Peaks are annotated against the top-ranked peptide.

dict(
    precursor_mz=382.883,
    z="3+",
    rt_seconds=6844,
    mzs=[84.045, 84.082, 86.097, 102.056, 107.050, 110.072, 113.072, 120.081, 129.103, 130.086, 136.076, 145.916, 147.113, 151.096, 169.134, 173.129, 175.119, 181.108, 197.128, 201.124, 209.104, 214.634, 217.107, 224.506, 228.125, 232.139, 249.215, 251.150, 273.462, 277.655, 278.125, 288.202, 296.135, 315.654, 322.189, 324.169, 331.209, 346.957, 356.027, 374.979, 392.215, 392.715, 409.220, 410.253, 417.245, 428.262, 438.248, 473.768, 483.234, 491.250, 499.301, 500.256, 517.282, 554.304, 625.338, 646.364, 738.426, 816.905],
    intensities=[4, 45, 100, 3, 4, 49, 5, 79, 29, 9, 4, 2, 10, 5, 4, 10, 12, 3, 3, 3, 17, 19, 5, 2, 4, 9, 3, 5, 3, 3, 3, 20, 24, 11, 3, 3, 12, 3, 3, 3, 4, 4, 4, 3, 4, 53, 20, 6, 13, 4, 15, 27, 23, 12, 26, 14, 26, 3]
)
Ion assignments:
86.097 → imm. L/I
110.072 → imm. H
625.338 → y5+
738.426 → y6+
296.135 → internal SAH
517.282 → y9++
438.248 → y7++
288.202 → y2+
175.119 → y1+
554.304 → y4+
173.129 → a2+
473.768 → y8++
409.220 → b4+
417.245 → y3+
84.045 → imm. E-H2O
322.189 → internal AHL
277.655 → y4++
201.124 → b2+
278.125 → internal SAH-H2O
102.056 → imm. E
Possible identities:
#1 ISAHLAHEIR	0.99
Calculated mass: 1145.6305 Da | Matched intensity: 44% | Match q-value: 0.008 | Organism: Helicobacter pylori | Precursor neutral mass: 1145.627 Da | Order taken from the database: none

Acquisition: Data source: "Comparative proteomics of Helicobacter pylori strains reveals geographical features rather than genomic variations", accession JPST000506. Sample details: organism: Helicobacter pylori. Cleavage enzyme: trypsin.